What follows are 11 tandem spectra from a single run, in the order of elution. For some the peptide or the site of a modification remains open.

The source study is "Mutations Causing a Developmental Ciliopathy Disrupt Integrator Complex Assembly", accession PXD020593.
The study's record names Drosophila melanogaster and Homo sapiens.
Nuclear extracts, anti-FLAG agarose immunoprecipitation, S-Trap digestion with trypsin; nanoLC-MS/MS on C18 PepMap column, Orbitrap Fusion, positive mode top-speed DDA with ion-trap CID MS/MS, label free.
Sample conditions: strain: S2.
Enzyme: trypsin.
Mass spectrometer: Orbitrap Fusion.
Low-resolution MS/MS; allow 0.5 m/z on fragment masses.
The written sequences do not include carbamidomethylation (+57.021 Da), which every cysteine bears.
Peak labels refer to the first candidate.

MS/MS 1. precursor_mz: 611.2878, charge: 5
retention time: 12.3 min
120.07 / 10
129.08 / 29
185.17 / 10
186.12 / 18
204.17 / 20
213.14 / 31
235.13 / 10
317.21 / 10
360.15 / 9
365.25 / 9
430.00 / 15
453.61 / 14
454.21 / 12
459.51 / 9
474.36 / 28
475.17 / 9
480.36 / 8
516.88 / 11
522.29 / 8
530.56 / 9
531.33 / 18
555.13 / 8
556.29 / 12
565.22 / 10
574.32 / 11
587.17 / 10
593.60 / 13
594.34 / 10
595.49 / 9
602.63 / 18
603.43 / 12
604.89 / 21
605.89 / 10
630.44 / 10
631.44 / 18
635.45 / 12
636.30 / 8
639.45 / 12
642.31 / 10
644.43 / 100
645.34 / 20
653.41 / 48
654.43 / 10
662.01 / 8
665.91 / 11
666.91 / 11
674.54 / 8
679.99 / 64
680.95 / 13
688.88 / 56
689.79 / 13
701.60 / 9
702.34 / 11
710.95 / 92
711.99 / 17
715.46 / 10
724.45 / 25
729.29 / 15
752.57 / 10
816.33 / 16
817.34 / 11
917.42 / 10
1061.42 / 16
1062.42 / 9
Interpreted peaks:
imm. F: 120.07
y2: 204.17
y3: 317.21
y7++ or a4: 365.25
y4: 454.21
b10++: 480.36
y5: 555.13
b12++: 574.32
b6: 594.34
y12++: 604.89
y6: 642.31
b14++: 653.41
b15++: 688.88
y14++: 710.95
b16-H2O++: 715.46
b16++: 724.45
y7: 729.29
y8: 816.33
y9: 917.42
y11: 1061.42
y11 isotope: 1062.42
Sequence: AALHNSGHGNTSGTAAGQPDFGSTSSSTHIGK
Conf.: near certain
Modified residues: none
Molecular formula: C125H194N42O48

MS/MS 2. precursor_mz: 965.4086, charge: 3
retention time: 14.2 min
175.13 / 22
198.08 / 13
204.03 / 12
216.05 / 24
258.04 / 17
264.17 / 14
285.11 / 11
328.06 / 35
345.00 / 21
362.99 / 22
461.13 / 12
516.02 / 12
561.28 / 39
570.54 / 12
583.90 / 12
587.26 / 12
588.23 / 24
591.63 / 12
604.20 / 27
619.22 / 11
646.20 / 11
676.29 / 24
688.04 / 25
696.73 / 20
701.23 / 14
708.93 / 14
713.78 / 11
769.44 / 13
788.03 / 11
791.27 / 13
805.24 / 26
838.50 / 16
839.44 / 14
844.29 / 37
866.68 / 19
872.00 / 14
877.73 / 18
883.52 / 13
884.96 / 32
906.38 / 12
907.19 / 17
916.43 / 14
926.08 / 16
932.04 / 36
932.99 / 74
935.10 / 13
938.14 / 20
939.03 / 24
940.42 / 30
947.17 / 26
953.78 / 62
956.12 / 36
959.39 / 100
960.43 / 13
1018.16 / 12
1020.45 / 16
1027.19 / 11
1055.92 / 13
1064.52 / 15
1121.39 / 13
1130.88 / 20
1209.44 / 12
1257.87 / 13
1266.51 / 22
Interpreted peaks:
y1: 175.13
b2-H2O: 198.08
b2: 216.05
b3-H2O: 345.00
b3: 362.99
y5: 561.28
y6: 676.29
y13++: 696.73
b14-H2O++: 791.27
y7: 805.24
b15++: 844.29
y8: 906.38
y17++: 916.43
b17++: 938.14
prec-H2O+++: 959.39
y9: 1020.45
y10: 1121.39
y23++: 1266.51
Sequence: QSM[Oxidation]PCEEANHTNSPSSTNTEDSVLSR
Conf.: very likely
Modified residues: oxidation on M3
Molecular formula: C112H180N36O50S2

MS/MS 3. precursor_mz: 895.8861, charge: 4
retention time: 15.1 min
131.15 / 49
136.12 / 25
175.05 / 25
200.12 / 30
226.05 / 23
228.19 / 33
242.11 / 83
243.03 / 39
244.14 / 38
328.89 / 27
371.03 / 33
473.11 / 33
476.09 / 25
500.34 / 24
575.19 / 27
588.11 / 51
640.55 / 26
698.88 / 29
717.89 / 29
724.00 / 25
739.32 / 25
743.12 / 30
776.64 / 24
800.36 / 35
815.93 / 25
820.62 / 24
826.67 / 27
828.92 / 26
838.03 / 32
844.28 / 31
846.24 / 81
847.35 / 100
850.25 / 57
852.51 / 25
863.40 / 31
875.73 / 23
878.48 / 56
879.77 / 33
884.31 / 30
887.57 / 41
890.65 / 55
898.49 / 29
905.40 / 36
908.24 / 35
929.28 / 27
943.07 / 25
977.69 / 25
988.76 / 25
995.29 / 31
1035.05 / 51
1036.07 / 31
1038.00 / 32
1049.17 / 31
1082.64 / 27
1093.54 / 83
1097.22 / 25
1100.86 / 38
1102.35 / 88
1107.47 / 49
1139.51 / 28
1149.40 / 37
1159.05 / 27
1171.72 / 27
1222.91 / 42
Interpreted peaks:
imm. Y: 136.12
y1: 175.05
b2-NH3: 226.05
y3: 328.89
b3: 371.03
y26+++: 995.29
y27+++: 1038.00
y10: 1107.47
y21++: 1171.72
Sequence: NQQVQSYNYNSANSFGM[Oxidation]HSYHPQGNHMNPGR
Conf.: likely
Runners-up: NQQVQSYNYNSANSFGMHSYHPQGNHM[Oxidation]NPGR - long shot
These differ only in where the modification sits.

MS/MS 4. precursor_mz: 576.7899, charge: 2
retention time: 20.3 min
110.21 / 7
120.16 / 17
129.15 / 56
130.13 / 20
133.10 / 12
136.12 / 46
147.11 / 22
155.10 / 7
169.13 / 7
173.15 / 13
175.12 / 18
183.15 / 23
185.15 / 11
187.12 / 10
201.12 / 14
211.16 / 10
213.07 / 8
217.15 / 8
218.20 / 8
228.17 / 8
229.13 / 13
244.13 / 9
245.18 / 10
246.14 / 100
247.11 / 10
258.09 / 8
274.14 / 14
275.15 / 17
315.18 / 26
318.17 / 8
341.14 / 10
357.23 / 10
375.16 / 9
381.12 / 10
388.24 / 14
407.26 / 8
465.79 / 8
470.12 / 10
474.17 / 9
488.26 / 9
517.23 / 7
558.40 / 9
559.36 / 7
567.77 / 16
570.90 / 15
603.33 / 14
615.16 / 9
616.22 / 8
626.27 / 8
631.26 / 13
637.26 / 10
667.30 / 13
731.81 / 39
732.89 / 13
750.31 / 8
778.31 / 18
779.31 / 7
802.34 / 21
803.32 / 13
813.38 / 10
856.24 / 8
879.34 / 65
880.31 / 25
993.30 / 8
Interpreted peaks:
imm. F: 120.16
y1-H2O: 129.15
a1: 133.10
y1: 147.11
y2-NH3: 201.12
y2: 218.20
a2: 246.14
y3-NH3: 258.09
b2: 274.14
y3: 275.15
b3-H2O: 357.23
b3: 375.16
y4: 388.24
y5: 517.23
prec-H2O++: 567.77
y6: 631.26
y7: 778.31
y7 isotope: 779.31
y8: 879.34
y8 isotope: 880.31
Sequence: CITFNELGAK
Conf.: near certain
Modified residues: only the fixed ones
Molecular formula: C50H81N13O16S

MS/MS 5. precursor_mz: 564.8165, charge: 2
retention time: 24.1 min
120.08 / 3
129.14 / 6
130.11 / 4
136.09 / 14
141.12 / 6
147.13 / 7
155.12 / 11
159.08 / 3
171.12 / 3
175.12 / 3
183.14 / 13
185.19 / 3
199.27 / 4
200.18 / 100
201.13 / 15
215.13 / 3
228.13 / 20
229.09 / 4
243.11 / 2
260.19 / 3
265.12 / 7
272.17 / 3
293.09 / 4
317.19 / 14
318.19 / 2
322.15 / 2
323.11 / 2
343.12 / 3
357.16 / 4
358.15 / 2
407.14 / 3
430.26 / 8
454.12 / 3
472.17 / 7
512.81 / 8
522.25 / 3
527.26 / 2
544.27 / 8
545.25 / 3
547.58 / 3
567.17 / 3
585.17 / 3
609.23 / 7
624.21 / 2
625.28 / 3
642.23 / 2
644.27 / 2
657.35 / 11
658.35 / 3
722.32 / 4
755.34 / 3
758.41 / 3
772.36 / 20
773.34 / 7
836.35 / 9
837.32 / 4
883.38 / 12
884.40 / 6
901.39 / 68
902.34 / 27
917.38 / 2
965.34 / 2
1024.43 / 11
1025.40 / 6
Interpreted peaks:
y1-H2O: 129.14
y1: 147.13
a2: 200.18
b2: 228.13
y2-NH3: 243.11
y2: 260.19
y3: 317.19
b3: 357.16
y4: 430.26
b4-H2O: 454.12
b4: 472.17
y5-NH3: 527.26
y5: 544.27
y5 isotope: 545.25
b5-H2O: 567.17
b5: 585.17
y6: 657.35
y6 isotope: 658.35
y7-NH3: 755.34
y7: 772.36
y7 isotope: 773.34
y8-H2O: 883.38
y8: 901.39
y8 isotope: 902.34
Sequence: NIEDLNIGLK
Conf.: near certain
Modified residues: none
Molecular formula: C49H85N13O17

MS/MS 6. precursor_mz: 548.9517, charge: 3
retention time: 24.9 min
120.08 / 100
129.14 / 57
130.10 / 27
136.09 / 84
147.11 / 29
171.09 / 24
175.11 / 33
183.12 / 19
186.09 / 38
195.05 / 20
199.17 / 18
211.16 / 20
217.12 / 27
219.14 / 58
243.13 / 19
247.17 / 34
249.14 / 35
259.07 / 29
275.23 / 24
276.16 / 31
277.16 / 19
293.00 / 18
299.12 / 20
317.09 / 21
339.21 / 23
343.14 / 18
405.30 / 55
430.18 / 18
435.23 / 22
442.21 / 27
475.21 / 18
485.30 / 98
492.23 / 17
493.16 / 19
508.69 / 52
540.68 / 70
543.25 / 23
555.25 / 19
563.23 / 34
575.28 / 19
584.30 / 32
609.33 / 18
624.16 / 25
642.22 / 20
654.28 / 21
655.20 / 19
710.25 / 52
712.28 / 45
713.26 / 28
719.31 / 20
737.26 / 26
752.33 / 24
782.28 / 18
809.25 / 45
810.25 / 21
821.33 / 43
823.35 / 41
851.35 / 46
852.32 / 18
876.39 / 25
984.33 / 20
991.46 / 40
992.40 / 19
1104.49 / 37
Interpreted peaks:
imm. Y: 136.09
y1: 175.11
b2: 243.13
b4++: 247.17
y2: 276.16
y3 or y7++: 405.30
b4-H2O or y4-NH3: 475.21
y4: 492.23
b4: 493.16
prec-H2O+++: 543.25
y6: 712.28
b6-H2O: 719.31
b6: 737.26
y7: 809.25
y7 isotope: 810.25
Sequence: ELIHMLVPGYSETR
Conf.: near certain
Modified residues: none
Molecular formula: C73H117N19O22S

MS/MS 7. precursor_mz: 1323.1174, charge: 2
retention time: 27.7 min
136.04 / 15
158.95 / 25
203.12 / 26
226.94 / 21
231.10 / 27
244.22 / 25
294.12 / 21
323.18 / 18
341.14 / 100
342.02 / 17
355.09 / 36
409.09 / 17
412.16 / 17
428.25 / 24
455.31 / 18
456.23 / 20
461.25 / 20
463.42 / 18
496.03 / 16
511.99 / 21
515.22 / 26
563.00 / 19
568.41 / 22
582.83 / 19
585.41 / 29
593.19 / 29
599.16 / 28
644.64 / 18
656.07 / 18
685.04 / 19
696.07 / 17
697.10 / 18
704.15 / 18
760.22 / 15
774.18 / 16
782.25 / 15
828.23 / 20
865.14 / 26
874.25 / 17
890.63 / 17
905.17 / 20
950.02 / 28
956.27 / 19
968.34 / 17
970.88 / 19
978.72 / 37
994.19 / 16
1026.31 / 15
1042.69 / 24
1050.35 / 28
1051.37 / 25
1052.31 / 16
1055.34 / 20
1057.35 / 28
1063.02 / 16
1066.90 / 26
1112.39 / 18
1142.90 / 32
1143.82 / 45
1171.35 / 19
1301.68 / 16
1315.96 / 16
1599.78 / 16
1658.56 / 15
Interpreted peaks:
a2: 203.12
b2: 231.10
y2: 244.22
y3-H2O: 323.18
y3: 341.14
y4: 428.25
y9 or y19-H2O++: 1042.69
y21++: 1143.82
Sequence: MVEPSPETVGDFQSVQEEVESPPK
Conf.: very likely
Modified residues: none
Molecular formula: C114H177N27O43S

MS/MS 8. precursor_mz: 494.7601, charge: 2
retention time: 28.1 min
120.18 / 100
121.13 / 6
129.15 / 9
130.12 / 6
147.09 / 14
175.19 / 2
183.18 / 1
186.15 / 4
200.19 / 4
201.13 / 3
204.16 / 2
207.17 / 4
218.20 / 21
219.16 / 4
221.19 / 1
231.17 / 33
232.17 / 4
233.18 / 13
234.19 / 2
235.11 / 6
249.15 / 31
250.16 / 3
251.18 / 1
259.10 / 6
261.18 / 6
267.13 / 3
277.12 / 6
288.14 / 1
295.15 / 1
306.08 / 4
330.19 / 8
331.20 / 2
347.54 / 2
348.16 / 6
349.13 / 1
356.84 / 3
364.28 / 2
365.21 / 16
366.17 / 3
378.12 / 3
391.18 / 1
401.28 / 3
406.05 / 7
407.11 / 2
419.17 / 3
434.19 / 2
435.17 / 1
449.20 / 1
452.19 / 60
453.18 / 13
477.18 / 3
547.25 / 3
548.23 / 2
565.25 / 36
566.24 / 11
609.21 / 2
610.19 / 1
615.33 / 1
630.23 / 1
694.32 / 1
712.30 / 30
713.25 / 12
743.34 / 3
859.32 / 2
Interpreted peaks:
imm. F: 120.18
y1-H2O: 129.15
y1: 147.09
y2-H2O: 200.19
y2: 218.20
a2: 249.15
b2-H2O: 259.10
b2: 277.12
y6++: 356.84
y3: 365.21
y3 isotope: 366.17
y4: 452.19
y4 isotope: 453.18
y5-H2O: 547.25
y5: 565.25
y5 isotope: 566.24
y6: 712.30
y6 isotope: 713.25
a6: 743.34
Sequence: EFFLSFAK
Conf.: near certain
Modified residues: none
Molecular formula: C50H69N9O12

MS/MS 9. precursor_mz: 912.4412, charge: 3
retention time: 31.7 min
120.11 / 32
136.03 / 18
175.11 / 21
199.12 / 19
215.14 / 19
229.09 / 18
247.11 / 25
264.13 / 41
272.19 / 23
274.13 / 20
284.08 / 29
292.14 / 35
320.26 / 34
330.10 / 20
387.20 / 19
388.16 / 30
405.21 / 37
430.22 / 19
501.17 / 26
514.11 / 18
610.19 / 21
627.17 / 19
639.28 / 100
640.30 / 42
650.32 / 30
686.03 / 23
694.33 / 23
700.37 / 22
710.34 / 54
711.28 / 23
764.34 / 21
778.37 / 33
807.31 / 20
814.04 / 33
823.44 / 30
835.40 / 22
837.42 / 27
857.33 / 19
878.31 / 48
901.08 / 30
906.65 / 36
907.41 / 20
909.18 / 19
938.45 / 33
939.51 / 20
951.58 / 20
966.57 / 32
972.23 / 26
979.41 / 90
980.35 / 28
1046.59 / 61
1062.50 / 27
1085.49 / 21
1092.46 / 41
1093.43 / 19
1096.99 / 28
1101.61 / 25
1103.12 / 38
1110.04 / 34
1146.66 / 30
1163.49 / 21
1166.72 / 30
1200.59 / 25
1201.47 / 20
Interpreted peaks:
imm. F: 120.11
y1: 175.11
y2: 272.19
y6++: 320.26
b4: 330.10
b6-NH3: 514.11
y6: 639.28
y6 isotope: 640.30
y12++: 650.32
y13++: 686.03
y7: 710.34
y7 isotope: 711.28
y15++: 807.31
y8: 823.44
y16++: 835.40
prec-H2O+++: 906.65
y17++: 909.18
y9: 938.45
y9 isotope: 939.51
y18++: 966.57
y19++: 1046.59
y10: 1085.49
y20++: 1103.12
y21++: 1146.66
y11: 1200.59
y11 isotope: 1201.47
Sequence: SGANNSLCDFGELAVDFDIAPAAKPR
Conf.: near certain
Modified residues: only the fixed ones
Molecular formula: C118H183N33O40S

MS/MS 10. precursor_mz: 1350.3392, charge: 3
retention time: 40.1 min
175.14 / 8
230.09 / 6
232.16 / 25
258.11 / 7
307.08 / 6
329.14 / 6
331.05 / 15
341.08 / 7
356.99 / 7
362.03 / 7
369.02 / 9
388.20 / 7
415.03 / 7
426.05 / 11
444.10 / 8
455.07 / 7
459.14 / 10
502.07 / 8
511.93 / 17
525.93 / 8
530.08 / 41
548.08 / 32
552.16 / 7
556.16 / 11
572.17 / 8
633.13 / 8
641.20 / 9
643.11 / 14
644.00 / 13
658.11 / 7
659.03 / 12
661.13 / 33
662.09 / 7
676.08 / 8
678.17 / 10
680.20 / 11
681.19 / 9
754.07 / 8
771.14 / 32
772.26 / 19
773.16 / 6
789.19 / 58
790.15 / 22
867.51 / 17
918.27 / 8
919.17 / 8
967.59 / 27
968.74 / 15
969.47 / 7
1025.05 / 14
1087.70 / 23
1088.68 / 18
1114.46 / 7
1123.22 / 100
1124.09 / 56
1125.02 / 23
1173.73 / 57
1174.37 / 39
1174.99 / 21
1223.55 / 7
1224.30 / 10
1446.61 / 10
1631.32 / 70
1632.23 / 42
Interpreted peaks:
y1: 175.14
y4++: 230.09
y2: 232.16
y3-NH3: 329.14
b7++: 331.05
b4: 362.03
b5-H2O: 415.03
y4: 459.14
b6-H2O or y9++: 530.08
b6: 548.08
y5: 572.17
a7: 633.13
b7-H2O: 643.11
b7: 661.13
b7 isotope: 662.09
b8-H2O: 771.14
b8-H2O isotope: 772.26
b8: 789.19
b8 isotope: 790.15
y15++: 867.51
y16++: 918.27
y17++: 967.59
y18++: 1025.05
y29+++: 1087.70
y20++: 1123.22
y21++: 1173.73
y22++: 1223.55
y29++: 1631.32
Sequence: GCGSADLQPCLGQFLVTPVDVTSRPSSCLINFLLNGR
Conf.: very likely
Modified residues: only the fixed ones
Molecular formula: C174H282N50O55S3

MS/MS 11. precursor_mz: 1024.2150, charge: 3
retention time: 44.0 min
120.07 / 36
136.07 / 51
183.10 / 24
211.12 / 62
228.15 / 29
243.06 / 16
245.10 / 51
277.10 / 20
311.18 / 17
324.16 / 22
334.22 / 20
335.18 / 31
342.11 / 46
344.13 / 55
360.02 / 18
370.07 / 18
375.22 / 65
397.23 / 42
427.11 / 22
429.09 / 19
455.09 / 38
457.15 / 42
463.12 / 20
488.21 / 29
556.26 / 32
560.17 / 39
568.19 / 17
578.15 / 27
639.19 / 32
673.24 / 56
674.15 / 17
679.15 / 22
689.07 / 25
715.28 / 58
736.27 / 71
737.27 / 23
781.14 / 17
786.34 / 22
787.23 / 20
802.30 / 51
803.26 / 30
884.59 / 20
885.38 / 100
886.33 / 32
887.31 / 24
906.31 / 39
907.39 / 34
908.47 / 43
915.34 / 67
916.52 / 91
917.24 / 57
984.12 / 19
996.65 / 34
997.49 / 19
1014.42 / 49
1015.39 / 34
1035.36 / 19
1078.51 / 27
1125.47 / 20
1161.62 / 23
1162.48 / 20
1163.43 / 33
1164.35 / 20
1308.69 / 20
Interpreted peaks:
imm. Y: 136.07
b2: 243.06
y3: 335.18
y5: 578.15
b5: 639.19
y6: 679.15
y14++: 689.07
y7: 736.27
y7 isotope: 737.27
b6: 802.30
b6 isotope: 803.26
y9: 906.31
b7: 915.34
y18++: 917.24
y10: 1035.36
y21++: 1078.51
b9: 1125.47
y12: 1163.43
y12 isotope: 1164.35
Sequence: IEPLWYLPIIPM[Oxidation]VLVNGAEGIGTGWSTK
Conf.: near certain
Modified residues: oxidation on M12
Molecular formula: C145H224N32O39S